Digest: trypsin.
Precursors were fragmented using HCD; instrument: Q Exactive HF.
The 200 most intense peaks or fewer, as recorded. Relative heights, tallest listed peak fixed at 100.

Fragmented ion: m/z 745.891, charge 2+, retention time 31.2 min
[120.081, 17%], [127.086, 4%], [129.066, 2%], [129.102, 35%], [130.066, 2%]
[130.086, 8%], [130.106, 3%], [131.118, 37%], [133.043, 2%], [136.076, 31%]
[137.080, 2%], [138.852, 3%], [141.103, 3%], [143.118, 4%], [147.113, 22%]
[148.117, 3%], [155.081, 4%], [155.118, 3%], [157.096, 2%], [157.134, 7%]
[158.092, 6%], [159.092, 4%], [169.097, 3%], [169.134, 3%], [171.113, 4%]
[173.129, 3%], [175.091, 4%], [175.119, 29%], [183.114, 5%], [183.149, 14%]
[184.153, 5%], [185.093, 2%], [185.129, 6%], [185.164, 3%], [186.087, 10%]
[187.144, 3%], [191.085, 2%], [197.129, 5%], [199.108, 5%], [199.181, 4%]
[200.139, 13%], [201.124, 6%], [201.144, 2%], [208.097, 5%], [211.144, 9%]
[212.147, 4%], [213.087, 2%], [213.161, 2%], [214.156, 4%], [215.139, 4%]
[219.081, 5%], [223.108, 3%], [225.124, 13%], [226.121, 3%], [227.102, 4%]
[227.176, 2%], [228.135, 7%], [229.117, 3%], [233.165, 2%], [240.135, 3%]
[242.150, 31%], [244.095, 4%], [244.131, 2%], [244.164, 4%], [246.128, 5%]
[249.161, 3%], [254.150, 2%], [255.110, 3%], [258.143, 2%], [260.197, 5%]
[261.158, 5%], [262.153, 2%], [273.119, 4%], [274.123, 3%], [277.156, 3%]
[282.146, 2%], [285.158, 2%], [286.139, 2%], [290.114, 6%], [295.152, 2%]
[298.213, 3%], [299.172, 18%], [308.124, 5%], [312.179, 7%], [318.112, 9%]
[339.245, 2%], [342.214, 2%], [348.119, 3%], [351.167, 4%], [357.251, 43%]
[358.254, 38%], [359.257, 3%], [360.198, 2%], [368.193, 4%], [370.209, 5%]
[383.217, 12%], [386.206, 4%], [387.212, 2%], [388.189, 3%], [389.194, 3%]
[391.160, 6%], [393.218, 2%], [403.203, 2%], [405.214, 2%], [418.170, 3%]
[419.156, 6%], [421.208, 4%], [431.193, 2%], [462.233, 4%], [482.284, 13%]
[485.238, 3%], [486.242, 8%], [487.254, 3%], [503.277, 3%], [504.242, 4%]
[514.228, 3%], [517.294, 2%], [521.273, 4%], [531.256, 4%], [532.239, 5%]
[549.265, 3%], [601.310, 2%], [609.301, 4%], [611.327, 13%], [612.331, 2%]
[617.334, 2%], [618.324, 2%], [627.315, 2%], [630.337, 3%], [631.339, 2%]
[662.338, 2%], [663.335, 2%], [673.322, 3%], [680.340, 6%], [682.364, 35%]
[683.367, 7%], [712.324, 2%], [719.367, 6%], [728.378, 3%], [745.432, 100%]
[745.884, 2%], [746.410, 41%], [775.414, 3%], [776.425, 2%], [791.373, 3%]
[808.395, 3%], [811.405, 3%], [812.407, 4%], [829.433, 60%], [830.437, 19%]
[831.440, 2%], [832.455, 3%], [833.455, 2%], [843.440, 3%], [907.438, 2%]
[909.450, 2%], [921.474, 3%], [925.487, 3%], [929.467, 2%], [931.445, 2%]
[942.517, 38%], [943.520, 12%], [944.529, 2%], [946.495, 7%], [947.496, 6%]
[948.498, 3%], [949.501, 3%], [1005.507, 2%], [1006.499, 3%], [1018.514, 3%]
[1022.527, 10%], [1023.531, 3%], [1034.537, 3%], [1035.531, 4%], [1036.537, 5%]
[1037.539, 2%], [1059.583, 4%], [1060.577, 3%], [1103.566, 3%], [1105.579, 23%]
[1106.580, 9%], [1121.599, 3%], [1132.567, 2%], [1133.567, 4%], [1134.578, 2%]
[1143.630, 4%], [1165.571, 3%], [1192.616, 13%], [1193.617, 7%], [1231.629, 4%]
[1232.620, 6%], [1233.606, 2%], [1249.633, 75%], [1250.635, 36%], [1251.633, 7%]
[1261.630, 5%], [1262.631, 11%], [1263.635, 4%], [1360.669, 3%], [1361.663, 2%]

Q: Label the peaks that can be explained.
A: 120.081: immonium F, 136.076: immonium Y, 137.080: immonium Y iso1, 143.118: int VA-CO, 158.092: y1-NH3, 171.113: int VA, 175.119: y1, 186.087: int QG, 201.124: int EV-CO, 214.156: a2, 225.124: b2-NH3, 229.117: int EV, 242.150: b2, 249.161: int YL-CO, 255.110: int QGS-H2O, 273.119: int QGS, 277.156: int YL, 282.146: b3-NH3, 290.114: int GSY-H2O, 295.152: y2-NH3, 299.172: b3, 308.124: int GSY, 312.179: y2, 368.193: b4-H2O, 383.217: y3, 386.206: b4, 387.212: b4 iso1, 421.208: int GSYL, 482.284: y4, 521.273: a5, 531.256: b5-H2O, 532.239: b5-NH3, 549.265: b5, 611.327: y5, 612.331: y5 iso1, 680.340: y12-H2O^2, 682.364: y6, 683.367: y6 iso1, 812.407: y7-NH3, 829.433: y7, 830.437: y7 iso1, 831.440: y7 iso2, 925.487: y8-NH3, 942.517: y8, 943.520: y8 iso1, 944.529: y8 iso2, 1105.579: y9, 1106.580: y9 iso1, 1192.616: y10, 1193.617: y10 iso1, 1231.629: y11-H2O, 1232.620: y11-NH3, 1249.633: y11, 1250.635: y11 iso1, 1251.633: y11 iso2, 1360.669: y12-NH3, 1361.663: y12-NH3 iso1

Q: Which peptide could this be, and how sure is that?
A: LQGSYLFAEVAHR 99%

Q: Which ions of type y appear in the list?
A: y1, y2, y3, y4, y5, y6, y7, y8, y9, y10 and y11.